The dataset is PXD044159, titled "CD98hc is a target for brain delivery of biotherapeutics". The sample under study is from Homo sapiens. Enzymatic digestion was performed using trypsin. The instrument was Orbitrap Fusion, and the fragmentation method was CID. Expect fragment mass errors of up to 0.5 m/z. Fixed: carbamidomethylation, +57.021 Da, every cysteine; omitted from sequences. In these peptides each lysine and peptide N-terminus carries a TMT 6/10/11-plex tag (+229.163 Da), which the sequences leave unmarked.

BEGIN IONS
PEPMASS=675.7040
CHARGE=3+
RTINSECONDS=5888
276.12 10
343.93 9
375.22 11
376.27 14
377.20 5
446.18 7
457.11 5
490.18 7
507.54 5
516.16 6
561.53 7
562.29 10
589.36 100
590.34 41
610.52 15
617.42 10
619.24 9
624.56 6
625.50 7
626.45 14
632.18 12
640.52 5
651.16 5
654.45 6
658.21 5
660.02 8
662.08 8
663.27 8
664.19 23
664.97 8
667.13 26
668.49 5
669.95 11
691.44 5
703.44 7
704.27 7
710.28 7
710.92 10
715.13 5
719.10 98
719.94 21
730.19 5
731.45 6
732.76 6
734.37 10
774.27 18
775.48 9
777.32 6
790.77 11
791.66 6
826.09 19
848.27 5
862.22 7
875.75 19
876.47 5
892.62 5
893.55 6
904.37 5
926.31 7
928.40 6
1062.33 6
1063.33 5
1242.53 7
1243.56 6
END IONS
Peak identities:
276.12 → y(2)
343.93 → b(4)^2+
375.22 → y(3)
446.18 → y(4)
490.18 → b(2)
516.16 → y(9)^2+
562.29 → b(8)^2+
589.36 → b(3)
590.34 → b(3) iso1
617.42 → b(9)-18^2+
626.45 → b(9)^2+
668.49 → b(4)-18
669.95 → prec-18^3+
703.44 → y(6)
719.10 → y(13)^2+
774.27 → y(7)
790.77 → b(12)^2+
826.09 → b(13)^2+
875.75 → b(14)^2+
1242.53 → y(11)
1243.56 → y(11) iso1
Putative peptide: FLVPPPNQEAQEAVTR
Probability correct: 99%
Next best: none
Modifications: only the fixed ones
Chemical formula: C88[13C]4H146N23[15N]O27
Precursor mass error: +0.4 ppm
Explained intensity: 55%
Backbone bonds with an ion: 11 of 15
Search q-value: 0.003
Protein match: Plectin (PLEC, Q15149)
Position in protein: 993-1008
Organism: Homo sapiens
Cleavage: one end was not made by the enzyme
Order not shown by the fragments: F1-L2, P6-N7, Q11-E12, T15-R16